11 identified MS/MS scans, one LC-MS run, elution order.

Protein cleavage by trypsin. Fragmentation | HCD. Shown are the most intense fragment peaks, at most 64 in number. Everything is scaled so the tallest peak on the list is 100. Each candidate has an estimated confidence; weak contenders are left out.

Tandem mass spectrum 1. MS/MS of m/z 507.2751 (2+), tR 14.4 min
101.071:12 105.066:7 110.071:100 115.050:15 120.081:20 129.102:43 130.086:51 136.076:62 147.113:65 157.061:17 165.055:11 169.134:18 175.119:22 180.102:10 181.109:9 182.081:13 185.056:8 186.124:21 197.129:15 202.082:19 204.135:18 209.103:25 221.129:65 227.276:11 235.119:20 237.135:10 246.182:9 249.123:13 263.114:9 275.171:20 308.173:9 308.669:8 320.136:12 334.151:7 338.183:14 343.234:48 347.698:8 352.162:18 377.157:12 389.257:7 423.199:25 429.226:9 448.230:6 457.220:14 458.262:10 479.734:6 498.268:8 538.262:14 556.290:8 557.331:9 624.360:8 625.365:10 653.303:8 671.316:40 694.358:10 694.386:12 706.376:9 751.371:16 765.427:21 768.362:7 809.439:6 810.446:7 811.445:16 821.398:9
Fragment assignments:
110.071 → imm H
120.081 → imm F
129.102 → y1-H2O+
130.086 → y1-NH3+
147.113 → y1+
169.134 → internal PV-CO
181.109 → internal AH-CO
197.129 → internal PV
209.103 → internal AH
221.129 → a2+
237.135 → internal HV
246.182 → y2+
249.123 → b2+
308.173 → internal AHV
343.234 → y3+
347.698 → y6++
352.162 → internal HVD
423.199 → internal AHVD
429.226 → a4+
457.220 → b4+
458.262 → y4+
498.268 → precursor-H2O++
556.290 → b5+
557.331 → y5+
653.303 → b6-H2O+
671.316 → b6+
694.386 → y6+
765.427 → y7+
768.362 → b7+
Rank 1: TFAHVDPVK
Match probability: 0.99
Modifications: none; Precursor error: +1.4 ppm

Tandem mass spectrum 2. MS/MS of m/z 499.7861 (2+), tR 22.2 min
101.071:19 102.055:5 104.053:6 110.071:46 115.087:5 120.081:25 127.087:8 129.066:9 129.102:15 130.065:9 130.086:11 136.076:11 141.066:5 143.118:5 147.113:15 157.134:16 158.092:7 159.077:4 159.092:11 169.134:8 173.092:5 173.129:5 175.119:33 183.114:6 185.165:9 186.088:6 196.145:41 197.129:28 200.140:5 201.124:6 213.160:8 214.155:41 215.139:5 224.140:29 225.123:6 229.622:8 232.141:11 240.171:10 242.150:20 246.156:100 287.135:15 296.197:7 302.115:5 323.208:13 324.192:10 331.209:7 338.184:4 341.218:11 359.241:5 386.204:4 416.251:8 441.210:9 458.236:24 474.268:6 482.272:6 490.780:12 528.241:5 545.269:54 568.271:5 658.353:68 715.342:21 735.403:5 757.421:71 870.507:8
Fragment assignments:
101.071 → a1+
158.092 → y1-NH3+
173.129 → internal LS-CO
175.119 → y1+
183.114 → internal LS-H2O
185.165 → internal LV-CO
201.124 → internal LS
213.160 → internal LV
214.155 → a2+
224.140 → b2-H2O+
225.123 → b2-NH3+
229.622 → y4++
242.150 → b2+
246.156 → y2+
323.208 → b3-H2O+
324.192 → b3-NH3+
341.218 → b3+
441.210 → y4-NH3+
458.236 → y4+
490.780 → precursor-H2O++
528.241 → y5-NH3+
545.269 → y5+
658.353 → y6+
735.403 → b7-H2O+
757.421 → y7+
870.507 → y8+
Rank 1: QLVLSPDAR
Match probability: 0.99
Modifications: none; Precursor error: +2.0 ppm

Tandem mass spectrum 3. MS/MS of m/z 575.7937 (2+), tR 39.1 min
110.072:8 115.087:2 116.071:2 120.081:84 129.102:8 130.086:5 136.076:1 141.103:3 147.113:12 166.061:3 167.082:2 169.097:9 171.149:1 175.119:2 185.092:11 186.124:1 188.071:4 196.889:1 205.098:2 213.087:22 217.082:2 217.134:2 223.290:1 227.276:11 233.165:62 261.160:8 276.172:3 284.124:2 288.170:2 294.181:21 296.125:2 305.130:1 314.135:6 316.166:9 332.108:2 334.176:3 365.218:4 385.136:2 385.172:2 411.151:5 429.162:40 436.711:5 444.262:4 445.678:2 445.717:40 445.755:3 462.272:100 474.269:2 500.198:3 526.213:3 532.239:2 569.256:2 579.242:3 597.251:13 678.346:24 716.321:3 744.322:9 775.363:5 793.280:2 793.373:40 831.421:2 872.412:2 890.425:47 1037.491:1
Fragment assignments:
120.081 → imm F
129.102 → y1-H2O+
130.086 → y1-NH3+
141.103 → internal PA-CO
147.113 → y1+
169.097 → internal PA
185.092 → internal PD-CO
213.087 → internal PD
217.082 → internal DT
233.165 → a2+
261.160 → b2+
276.172 → y2-H2O+
284.124 → internal DPA
294.181 → y2+
296.125 → internal PDT-H2O
314.135 → internal PDT
316.166 → internal PAF
332.108 → internal DTD
365.218 → y3+
385.172 → internal TDPA
429.162 → internal PDTD
436.711 → y8-H2O++
444.262 → y4-H2O+
445.717 → y8++
462.272 → y4+
526.213 → internal PDTDP
597.251 → internal PDTDPA
678.346 → y6+
775.363 → y7-H2O+
793.373 → y7+
872.412 → y8-H2O+
890.425 → y8+
1037.491 → y9+
Rank 1: LFPDTDPAFK
Match probability: 0.99
Modifications: none; Precursor error: +1.9 ppm

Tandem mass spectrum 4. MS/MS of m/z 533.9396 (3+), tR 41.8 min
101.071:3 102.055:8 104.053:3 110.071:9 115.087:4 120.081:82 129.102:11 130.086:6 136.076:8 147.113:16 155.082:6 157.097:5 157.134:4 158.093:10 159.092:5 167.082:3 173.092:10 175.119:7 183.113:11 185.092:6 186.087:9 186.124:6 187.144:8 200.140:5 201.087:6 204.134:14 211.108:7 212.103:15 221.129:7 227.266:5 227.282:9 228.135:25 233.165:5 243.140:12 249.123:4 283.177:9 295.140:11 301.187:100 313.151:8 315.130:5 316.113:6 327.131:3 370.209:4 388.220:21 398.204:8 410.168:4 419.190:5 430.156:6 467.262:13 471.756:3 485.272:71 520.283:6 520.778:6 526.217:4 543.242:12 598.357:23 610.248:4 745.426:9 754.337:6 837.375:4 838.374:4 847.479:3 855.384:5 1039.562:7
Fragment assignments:
102.055 → imm E
120.081 → imm F
129.102 → y1-H2O+
130.086 → y1-NH3+
147.113 → y1+
155.082 → internal PG
157.097 → internal PS-CO
158.093 → internal NA-CO
167.082 → internal PS-H2O
173.092 → internal AE-CO
185.092 → internal PS
186.087 → internal NA
186.124 → y2-H2O+
200.140 → a2+
201.087 → internal AE
204.134 → y2+
211.108 → b2-NH3+
212.103 → internal PN
221.129 → internal TF-CO
228.135 → b2+
243.140 → y5++
249.123 → internal TF
283.177 → y3-H2O+
295.140 → internal PNT-H2O
301.187 → y3+
313.151 → internal PNT
315.130 → internal NAE
316.113 → internal AED
327.131 → internal DPN
370.209 → y4-H2O+
388.220 → y4+
430.156 → internal NAED
467.262 → y5-H2O+
471.756 → y9-H2O++
485.272 → y5+
520.283 → y10-H2O++
520.778 → y10-NH3++
526.217 → b5-NH3+
543.242 → b5+
598.357 → y6+
745.426 → y7+
754.337 → b7+
837.375 → b8-H2O+
838.374 → b8-H2O+ 13C
855.384 → b8+
1039.562 → y10-H2O+
Rank 1: INAEDPNTFLPSPGK
Match probability: 0.99
Modifications: none; Precursor error: +1.8 ppm

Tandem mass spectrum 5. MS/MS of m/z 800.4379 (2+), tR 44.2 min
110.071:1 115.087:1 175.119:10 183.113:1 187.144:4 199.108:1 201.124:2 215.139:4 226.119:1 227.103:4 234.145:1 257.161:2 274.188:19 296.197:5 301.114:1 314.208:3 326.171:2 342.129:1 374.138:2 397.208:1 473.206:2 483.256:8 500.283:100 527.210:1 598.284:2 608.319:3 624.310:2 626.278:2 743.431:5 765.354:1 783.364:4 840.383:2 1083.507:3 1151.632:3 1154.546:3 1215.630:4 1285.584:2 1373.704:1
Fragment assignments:
183.113 → b2-H2O+
201.124 → b2+
234.145 → y2+
296.197 → b3-H2O+
314.208 → b3+
608.319 → y11++
743.431 → y7+
1151.632 → y11-CH4SO+
1215.630 → y11+
Rank 1: VTLAPEM[+15.9949]VPAEVISK
Match probability: 0.90
Modifications: oxidation on M7; Precursor error: +1.4 ppm

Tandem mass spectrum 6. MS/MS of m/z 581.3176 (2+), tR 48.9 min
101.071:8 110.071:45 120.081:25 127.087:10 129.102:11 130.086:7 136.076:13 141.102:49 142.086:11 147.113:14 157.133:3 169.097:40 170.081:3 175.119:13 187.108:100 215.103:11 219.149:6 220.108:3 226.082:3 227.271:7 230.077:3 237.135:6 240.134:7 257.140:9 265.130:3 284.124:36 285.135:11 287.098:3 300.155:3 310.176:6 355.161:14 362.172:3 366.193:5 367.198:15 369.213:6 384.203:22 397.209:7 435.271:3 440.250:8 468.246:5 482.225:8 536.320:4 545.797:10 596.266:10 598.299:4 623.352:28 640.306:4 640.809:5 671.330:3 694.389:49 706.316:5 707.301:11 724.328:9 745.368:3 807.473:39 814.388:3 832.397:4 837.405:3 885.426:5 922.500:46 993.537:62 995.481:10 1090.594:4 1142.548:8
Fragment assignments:
120.081 → imm F
141.102 → a2+
169.097 → b2+
175.119 → y1+
240.134 → b3+
284.124 → internal PAD
300.155 → internal ADL
355.161 → b4+
397.209 → internal PADL
435.271 → y3+
440.250 → a5+
468.246 → b5+
536.320 → y4+
545.797 → y10++
623.352 → y5+
694.389 → y6+
807.473 → y7+
922.500 → y8+
993.537 → y9+
1090.594 → y10+
Rank 1: APADLASTFLR
Match probability: 0.99
Modifications: none; Precursor error: +1.4 ppm
Apparently also in the isolation window: DVFVHFSAIQNDGYK (3+), giving y1+ 147.113, b2+ 215.103, y2+ 310.176, b3+ 362.172, y3+ 367.198, y4+ 482.225, y5+ 596.266, b5+ 598.299, y6+ 724.328, b6+ 745.368, b7+ 832.397, y7+ 837.405, y9+ 995.481, y10+ 1142.548

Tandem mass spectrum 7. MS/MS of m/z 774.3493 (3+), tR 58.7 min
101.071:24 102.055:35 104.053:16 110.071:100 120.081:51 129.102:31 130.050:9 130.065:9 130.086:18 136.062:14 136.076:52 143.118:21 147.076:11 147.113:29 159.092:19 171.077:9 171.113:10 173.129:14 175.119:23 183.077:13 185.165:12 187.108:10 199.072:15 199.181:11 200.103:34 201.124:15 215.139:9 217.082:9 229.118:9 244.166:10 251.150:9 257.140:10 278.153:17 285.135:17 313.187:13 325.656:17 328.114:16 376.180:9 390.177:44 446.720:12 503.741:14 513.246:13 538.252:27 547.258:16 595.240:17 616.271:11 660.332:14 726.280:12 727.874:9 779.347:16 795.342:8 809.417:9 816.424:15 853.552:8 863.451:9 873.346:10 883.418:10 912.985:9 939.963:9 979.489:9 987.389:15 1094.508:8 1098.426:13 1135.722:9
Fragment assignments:
101.071 → imm Q
102.055 → imm E
104.053 → imm M
110.071 → imm H
120.081 → imm F
129.102 → y1-H2O+
130.086 → y1-NH3+
147.113 → y1+
173.129 → internal SI-CO
201.124 → internal SI
229.118 → internal ID
257.140 → a2+
278.153 → y2+
285.135 → b2+
325.656 → b5++
390.177 → b6++
446.720 → b7++
503.741 → b8++
513.246 → b4+
538.252 → b9-H2O++
547.258 → b9++
595.240 → y5+
726.280 → y6+
779.347 → b6+
873.346 → y7+
987.389 → y8+
1098.426 → y9-NH3+
Rank 1: HFIDHEINSIQNFMSDDMK
Match probability: 0.99
Modifications: none; Precursor error: +0.4 ppm

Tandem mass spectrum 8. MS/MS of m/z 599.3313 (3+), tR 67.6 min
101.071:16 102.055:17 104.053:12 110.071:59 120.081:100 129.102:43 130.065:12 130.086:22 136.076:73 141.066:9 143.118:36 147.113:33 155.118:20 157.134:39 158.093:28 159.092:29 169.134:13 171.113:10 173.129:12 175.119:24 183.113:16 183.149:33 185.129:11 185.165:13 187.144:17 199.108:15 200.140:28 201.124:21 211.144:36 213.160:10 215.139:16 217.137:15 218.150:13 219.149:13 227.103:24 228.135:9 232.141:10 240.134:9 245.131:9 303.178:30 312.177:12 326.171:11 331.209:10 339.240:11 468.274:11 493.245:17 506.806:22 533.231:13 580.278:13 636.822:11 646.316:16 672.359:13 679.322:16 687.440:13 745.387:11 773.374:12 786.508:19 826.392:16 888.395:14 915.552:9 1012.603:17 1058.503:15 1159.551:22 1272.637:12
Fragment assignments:
101.071 → imm Q
102.055 → imm E
110.071 → imm H
120.081 → imm F
158.093 → y1-NH3+
173.129 → a2+
175.119 → y1+
183.113 → b2-H2O+
201.124 → b2+
303.178 → y2+
580.278 → y10++
636.822 → y11++
773.374 → y6+
888.395 → y7+
1058.503 → y9+
1159.551 → y10+
1272.637 → y11+
Rank 1: LSIPLITGLDFGHEQR
Match probability: 0.99
Modifications: none; Precursor error: +5.1 ppm

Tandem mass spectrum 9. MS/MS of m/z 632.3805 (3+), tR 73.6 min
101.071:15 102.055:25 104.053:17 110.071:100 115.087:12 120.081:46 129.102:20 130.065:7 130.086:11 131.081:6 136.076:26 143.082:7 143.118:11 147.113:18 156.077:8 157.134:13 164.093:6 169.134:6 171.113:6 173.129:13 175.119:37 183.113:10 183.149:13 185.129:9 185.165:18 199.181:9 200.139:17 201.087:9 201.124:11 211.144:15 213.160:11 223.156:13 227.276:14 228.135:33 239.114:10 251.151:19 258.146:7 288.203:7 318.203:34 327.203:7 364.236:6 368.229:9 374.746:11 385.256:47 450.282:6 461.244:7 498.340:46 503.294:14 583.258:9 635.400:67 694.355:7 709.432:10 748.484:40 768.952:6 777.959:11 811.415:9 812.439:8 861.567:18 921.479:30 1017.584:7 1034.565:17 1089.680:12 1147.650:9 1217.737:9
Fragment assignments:
101.071 → imm Q
110.071 → imm H
173.129 → internal TV-CO
175.119 → y1+
183.113 → internal TV-H2O
183.149 → internal LP-CO
200.139 → a2+
201.124 → internal TV
211.144 → internal LP
223.156 → internal LH-CO
228.135 → b2+
239.114 → internal HT
251.151 → internal LH
288.203 → y2+
318.203 → y5++
364.236 → internal LLH
368.229 → y3-NH3+
374.746 → y6++
385.256 → y3+
461.244 → b8++
498.340 → y4+
635.400 → y5+
709.432 → y12++
748.484 → y6+
768.952 → y13-H2O++
777.959 → y13++
861.567 → y7+
921.479 → b8+
1034.565 → b9+
1089.680 → y9+
1147.650 → b10+
1217.737 → y10+
Rank 1: INLHTVQDLLLHLPLR
Match probability: 0.99
Modifications: none; Precursor error: +2.3 ppm

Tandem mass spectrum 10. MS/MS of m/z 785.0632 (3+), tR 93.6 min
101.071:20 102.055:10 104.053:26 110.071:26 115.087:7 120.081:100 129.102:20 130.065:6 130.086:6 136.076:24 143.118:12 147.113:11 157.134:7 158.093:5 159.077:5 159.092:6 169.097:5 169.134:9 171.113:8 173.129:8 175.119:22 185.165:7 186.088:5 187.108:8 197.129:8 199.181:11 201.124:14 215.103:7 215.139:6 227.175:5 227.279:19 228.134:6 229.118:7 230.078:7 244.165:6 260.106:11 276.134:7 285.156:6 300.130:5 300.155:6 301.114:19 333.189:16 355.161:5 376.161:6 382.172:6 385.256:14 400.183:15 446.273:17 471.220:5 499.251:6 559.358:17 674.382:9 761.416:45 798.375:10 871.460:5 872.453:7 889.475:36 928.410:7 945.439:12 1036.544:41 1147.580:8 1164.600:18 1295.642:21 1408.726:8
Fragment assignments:
101.071 → imm Q
104.053 → imm M
120.081 → imm F
143.118 → internal AV-CO
158.093 → y1-NH3+
159.077 → internal GT
171.113 → internal AV
175.119 → y1+
186.088 → internal AN
187.108 → a2+
199.181 → internal IL-CO
201.124 → internal DI-CO
215.103 → b2+
227.175 → internal IL
228.134 → internal GAV
229.118 → internal DI
230.078 → internal DGG
260.106 → internal MQ
276.134 → internal QF
285.156 → internal VAN
300.130 → internal ANN
301.114 → internal DGGA
333.189 → y3+
376.161 → internal NNF
382.172 → b5-H2O+
400.183 → b5+
446.273 → y4+
499.251 → b6+
559.358 → y5+
674.382 → y6+
761.416 → y7+
798.375 → b9+
871.460 → y8-H2O+
872.453 → y8-NH3+
889.475 → y8+
928.410 → b10-NH3+
945.439 → b10+
1036.544 → y9+
1147.580 → y10-NH3+
1164.600 → y10+
1295.642 → y11+
1408.726 → y12+
Rank 1: VDGGAVANNFLMQFQSDILGTR
Match probability: 0.99
Modifications: none; Precursor error: +6.2 ppm

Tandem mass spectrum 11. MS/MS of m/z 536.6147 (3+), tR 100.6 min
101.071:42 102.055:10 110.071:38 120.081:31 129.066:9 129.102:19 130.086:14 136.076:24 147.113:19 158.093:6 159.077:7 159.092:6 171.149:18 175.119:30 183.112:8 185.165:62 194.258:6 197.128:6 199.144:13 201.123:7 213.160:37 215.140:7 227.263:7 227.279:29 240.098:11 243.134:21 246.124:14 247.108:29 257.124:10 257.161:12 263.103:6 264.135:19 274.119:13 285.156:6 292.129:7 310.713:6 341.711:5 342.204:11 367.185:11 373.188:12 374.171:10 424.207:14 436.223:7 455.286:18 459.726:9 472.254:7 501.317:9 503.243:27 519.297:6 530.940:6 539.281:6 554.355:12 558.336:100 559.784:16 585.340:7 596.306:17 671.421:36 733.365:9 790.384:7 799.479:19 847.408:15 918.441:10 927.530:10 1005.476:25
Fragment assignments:
101.071 → a1+
110.071 → imm H
120.081 → imm F
129.102 → y1-H2O+
130.086 → y1-NH3+
136.076 → imm Y
147.113 → y1+
264.135 → a2+
274.119 → b2-H2O+
292.129 → b2+
367.185 → y7++
373.188 → b3-H2O+
374.171 → b3-NH3+
424.207 → y9++
459.726 → y10++
472.254 → b4-H2O+
503.243 → y11++
530.940 → precursor-NH3+++
539.281 → y5+
559.784 → y12++
585.340 → b5-H2O+
596.306 → y6+
733.365 → y7+
790.384 → y8+
847.408 → y9+
918.441 → y10+
1005.476 → y11+
Rank 1: QYVVISAGGHGSFGTK
Match probability: 0.90
Modifications: none; Precursor error: +7.4 ppm
Apparently also in the isolation window: LVLEVQQQLGGGIVR (3+), giving y1+ 175.119, b2+ 213.160, b4+ 455.286, y5+ 501.317, b5+ 554.355, y6+ 558.336, y7+ 671.421, y8+ 799.479